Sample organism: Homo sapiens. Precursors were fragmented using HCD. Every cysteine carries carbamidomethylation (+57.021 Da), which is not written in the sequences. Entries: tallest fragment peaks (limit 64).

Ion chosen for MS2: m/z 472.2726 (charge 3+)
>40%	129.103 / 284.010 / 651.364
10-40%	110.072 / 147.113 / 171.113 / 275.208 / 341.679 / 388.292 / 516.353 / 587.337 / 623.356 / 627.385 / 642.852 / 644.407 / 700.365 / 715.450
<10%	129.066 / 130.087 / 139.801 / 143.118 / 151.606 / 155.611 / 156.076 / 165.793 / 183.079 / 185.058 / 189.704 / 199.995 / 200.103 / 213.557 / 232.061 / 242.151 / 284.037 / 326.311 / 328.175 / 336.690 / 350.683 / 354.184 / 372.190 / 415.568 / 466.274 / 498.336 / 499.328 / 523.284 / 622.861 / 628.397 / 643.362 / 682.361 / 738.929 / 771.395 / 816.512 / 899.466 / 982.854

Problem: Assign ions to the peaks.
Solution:
129.066: internal GA
129.103: y(1)-H2O+
130.087: y(1)-NH3+
143.118: a(2)+
147.113: y(1)+
171.113: b(2)+
200.103: internal AQ
242.151: b(3)+
275.208: y(2)+
341.679: b(7)-H2O++
350.683: b(7)++
372.190: internal GAKD
388.292: y(3)+
466.274: precursor-H2O+++
499.328: y(4)-NH3+
516.353: y(4)+
523.284: y(9)++
587.337: y(10)++
622.861: y(11)++
627.385: y(5)-NH3+
642.852: y(12)-NH3++
644.407: y(5)+
651.364: y(12)++
682.361: b(7)-H2O+
700.365: b(7)+
715.450: y(6)+
771.395: b(8)+
899.466: b(9)+

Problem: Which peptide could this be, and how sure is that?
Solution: {"LGAKDNTAQQIKK": "99%"}

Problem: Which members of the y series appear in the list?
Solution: y1, y2, y3, y4, y5, y6, y9, y10, y11 and y12.

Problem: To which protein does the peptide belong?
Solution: Serpin B3 (SERPINB3, P29508), residues 43 to 55.

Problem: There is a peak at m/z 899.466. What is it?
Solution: The peak at m/z 899.466 is assigned to b(9)+, which represents the first 9 residues (LGAKDNTAQ), charge 1+.